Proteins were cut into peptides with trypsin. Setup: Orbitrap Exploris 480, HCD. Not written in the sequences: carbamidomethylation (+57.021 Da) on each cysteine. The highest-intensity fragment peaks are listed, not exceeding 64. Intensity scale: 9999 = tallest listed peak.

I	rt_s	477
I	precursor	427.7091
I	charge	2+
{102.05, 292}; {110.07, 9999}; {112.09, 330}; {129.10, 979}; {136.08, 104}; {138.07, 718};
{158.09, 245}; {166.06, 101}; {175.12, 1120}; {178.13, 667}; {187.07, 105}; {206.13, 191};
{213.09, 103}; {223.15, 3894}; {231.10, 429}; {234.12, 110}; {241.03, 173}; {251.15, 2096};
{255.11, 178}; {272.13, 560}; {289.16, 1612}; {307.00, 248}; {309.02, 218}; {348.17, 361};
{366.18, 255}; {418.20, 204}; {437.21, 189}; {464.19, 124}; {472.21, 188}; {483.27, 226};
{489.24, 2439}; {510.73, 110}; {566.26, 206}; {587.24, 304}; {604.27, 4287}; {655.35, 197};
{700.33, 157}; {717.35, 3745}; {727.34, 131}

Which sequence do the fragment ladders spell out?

With m/z 427.7091 and charge 2+, the precursor has a neutral mass of 853.404 Da.

y-ion ladder, read starting at the C-terminus, from H2O plus a proton (19.018):
y1 175.12: +156.10 = R
y2 289.16: +114.04 = N
y3 418.20: +129.04 = E
y4 489.24: +71.04 = A
y5 604.27: +115.03 = D
y6 717.35: +113.08 = L/I
Last y ion to MH+: 137.06 = H

Reading the b ions from the N-terminus, with a proton (1.007) as the start:
b2 251.15: +250.14 = a gap, perhaps H + L/I
b3 366.18: +115.03 = D
b4 437.21: +71.03 = A
b5 566.26: +129.05 = E
Last b ion to MH+ minus water: 270.14 = a gap, perhaps N + R

The spectrum matches HLDAENR, whose calculated mass is 853.404 Da. These steps cannot tell L from I.

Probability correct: 0.99
Peak labels:
* 102.05 = immonium E
* 110.07 = immonium H
* 112.09 = immonium R-NH3
* 158.09 = y1-NH3+
* 175.12 = y1+
* 187.07 = int(DA)
* 223.15 = a2+
* 251.15 = b2+
* 272.13 = y2-NH3+
* 289.16 = y2+
* 348.17 = b3-H2O+
* 366.18 = b3+
* 418.20 = y3+
* 437.21 = b4+
* 472.21 = y4-NH3+
* 489.24 = y4+
* 566.26 = b5+
* 587.24 = y5-NH3+
* 604.27 = y5+
* 700.33 = y6-NH3+
* 717.35 = y6+